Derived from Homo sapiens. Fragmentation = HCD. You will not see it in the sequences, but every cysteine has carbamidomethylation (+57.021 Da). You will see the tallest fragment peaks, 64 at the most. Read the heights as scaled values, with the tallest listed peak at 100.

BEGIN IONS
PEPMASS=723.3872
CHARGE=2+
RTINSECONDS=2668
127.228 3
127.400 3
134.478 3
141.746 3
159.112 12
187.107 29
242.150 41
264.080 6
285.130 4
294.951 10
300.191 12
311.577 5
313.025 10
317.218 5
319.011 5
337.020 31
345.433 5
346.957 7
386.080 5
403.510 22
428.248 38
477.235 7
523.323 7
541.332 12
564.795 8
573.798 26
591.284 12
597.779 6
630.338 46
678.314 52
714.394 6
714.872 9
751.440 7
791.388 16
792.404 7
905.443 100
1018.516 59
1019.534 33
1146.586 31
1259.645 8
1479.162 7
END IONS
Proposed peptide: SVLQINLSNSTNR
Confidence: 0.99
Could also be: -
Theoretical neutral mass: 1444.7634 Da | Protein's organism: Homo sapiens | Neutral mass: 1444.760 Da | Residues the ladder does not order: S1-V2, S10-R13
Fragment annotation: y4 at 477.235, y5 at 591.284, y6 at 678.314, y7 at 791.388, y8 at 905.443, y9 at 1018.516, y10 at 1146.586, y10 2+ at 573.798, y11 2+ at 630.338, b2 at 187.107, b3 at 300.191, b4 at 428.248, b5 at 541.332, y10-H2O 2+ at 564.795, b5-H2O at 523.323, b7-NH3 at 751.440, a2 at 159.112, precursor-NH3 2+ at 714.872, internal LQ at 242.150